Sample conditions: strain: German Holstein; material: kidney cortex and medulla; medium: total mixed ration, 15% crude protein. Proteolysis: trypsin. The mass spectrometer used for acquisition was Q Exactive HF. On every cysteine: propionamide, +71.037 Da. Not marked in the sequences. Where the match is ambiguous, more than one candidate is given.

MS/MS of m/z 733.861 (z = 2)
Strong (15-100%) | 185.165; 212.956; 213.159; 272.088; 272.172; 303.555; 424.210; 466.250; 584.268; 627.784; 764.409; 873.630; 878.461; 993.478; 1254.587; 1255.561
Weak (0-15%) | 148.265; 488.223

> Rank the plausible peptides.
* VISCDGGGGALGHPR, probability 0.99

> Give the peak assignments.
a2 at 185.165 | b2 at 213.159 | y2 at 272.172 | y4 at 466.250 | y12++ at 584.268 | y13++ at 627.784 | y8 at 764.409 | y10 at 878.461 | y11 at 993.478

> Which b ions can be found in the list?
b2.

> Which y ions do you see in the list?
y2, y4, y8, y10, y11, y12 and y13.

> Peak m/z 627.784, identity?
The ion observed at m/z 627.784 is y13++. It represents the last 13 residues (SCDGGGGALGHPR), charge 2+.